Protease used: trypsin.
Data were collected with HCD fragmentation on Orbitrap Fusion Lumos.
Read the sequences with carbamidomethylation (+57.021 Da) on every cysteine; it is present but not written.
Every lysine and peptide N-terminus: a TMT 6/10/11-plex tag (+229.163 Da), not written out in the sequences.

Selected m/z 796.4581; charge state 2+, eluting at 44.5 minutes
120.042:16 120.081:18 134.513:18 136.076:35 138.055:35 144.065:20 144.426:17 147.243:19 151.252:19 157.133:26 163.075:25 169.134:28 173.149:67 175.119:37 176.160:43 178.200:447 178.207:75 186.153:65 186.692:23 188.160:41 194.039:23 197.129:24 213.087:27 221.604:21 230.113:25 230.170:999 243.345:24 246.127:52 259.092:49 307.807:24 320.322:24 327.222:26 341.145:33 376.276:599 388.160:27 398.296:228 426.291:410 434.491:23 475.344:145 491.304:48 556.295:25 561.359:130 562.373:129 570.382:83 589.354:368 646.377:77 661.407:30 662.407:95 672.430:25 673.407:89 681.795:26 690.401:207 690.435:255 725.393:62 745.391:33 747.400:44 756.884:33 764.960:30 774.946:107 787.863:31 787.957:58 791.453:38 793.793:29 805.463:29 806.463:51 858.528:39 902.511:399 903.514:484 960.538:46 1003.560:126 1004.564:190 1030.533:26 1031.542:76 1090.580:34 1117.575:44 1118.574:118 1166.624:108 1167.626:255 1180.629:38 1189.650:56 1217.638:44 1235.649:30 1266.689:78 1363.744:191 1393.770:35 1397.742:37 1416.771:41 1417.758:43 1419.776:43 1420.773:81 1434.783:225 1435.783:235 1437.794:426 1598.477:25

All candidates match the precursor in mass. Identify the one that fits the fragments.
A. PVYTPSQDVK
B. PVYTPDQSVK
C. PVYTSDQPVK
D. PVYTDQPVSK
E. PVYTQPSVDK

B, which is PVYTPDQSVK. Compare the matched b and y ions: 11 for A, 14 for B, 10 for C, 10 for D and 9 for E.

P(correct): 99%
Matched peaks: {"y(1)": 376.276, "y(2)": 475.344, "y(3)": 562.373, "y(4)": 690.435, "y(5)": 805.463, "y(6)": 902.511, "y(7)": 1003.560, "y(8)": 1166.624, "b(1)": 327.222, "b(2)": 426.291, "b(3)": 589.354, "b(4)": 690.401, "b(7)": 1030.533, "b(8)": 1117.575, "y(4)-H2O": 672.430, "y(4)-NH3": 673.407, "a(2)": 398.296, "a(3)": 561.359, "a(4)": 662.407, "int(PDQ)": 341.145, "Imm-Y": 136.076, "whole tag": 230.170}